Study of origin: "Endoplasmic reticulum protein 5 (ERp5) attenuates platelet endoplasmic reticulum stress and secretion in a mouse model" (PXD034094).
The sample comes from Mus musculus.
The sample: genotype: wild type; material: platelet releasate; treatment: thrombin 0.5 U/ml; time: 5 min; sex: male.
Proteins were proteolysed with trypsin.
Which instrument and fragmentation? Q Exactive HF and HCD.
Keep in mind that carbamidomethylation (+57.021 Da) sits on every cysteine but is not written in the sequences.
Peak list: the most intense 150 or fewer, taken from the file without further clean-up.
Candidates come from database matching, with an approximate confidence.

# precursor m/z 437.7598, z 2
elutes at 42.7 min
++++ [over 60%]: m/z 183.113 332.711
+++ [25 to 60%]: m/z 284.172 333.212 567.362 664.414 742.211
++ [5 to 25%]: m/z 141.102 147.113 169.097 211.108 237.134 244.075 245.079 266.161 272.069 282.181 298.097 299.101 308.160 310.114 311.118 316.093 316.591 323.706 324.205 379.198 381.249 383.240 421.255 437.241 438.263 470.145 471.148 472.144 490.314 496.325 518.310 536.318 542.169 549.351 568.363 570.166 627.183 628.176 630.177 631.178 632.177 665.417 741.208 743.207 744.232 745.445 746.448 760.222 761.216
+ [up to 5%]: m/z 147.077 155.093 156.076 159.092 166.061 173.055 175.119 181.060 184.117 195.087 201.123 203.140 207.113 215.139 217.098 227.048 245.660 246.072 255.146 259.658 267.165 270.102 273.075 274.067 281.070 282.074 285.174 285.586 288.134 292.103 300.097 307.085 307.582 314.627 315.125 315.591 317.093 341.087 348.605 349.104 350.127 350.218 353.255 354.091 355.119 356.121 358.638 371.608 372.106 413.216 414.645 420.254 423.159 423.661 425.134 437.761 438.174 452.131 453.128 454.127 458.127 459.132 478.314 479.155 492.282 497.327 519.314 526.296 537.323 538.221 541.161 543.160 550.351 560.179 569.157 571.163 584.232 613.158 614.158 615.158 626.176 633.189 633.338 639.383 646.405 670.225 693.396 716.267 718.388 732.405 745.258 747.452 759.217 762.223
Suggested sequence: KYSIKVH [possible]
Precursor neutral mass: 873.505 Da
What each peak is:
156.076 → y(1)
255.146 → y(2)
383.240 → y(3)
496.325 → y(4)
379.198 → b(3)
492.282 → b(4)
237.134 → y(2)-H2O
478.314 → y(4)-H2O
437.761 → prec 2+
497.327 → y(4) M+1